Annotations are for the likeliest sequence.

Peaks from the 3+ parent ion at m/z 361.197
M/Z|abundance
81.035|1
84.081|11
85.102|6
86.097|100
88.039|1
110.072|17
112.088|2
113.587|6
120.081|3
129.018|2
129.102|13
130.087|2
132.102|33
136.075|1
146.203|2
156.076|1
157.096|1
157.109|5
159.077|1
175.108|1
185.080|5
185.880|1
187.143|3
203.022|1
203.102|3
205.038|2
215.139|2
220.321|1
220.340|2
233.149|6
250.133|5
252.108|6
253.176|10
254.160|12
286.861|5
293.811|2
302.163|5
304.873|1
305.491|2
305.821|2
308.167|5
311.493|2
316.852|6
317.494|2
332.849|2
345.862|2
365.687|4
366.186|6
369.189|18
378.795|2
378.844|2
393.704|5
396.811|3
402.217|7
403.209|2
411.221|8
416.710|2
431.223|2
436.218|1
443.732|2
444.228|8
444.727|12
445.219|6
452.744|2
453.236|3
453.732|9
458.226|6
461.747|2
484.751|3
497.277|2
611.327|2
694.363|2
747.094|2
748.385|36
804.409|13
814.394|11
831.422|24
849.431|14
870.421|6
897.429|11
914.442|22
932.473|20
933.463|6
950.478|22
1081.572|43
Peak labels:
* 132.102 = y1 +I
* 233.149 = y2 +T
* 254.160 = b2 +RP
* 369.189 = b3 +D
* 497.277 = b4 +K
* 611.327 = b5 +N
* 748.385 = b6 +H
* 849.431 = b7 +T
* 950.478 = b8 +T
* 215.139 = y2-H2O
* 365.687 = b6-H2O^2
* 366.186 = b6-NH3^2
* 831.422 = b7-H2O
* 416.710 = b7-NH3^2
* 932.473 = b8-H2O
* 933.463 = b8-NH3
* 1081.572 = p
* 175.108 = internal TT-CO
* 203.102 = internal TT
* 252.108 = internal NH
* 84.081 = imm. K-NH3
* 86.097 = imm. L/I
* 88.039 = imm. D
* 110.072 = imm. H
* 112.088 = imm. R-NH3
Best match: RPDKNHTTI (prob. 99%)
Mods: none; Precursor neutral mass: 1080.569 Da; Residues the ladder does not order: R1-P2

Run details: The origin of the sample is Homo sapiens. Recorded for this sample: extract: MHC class I immunoprecipitated peptides. Proteolytic digestion was not part of the sample preparation. Run on orbitrap.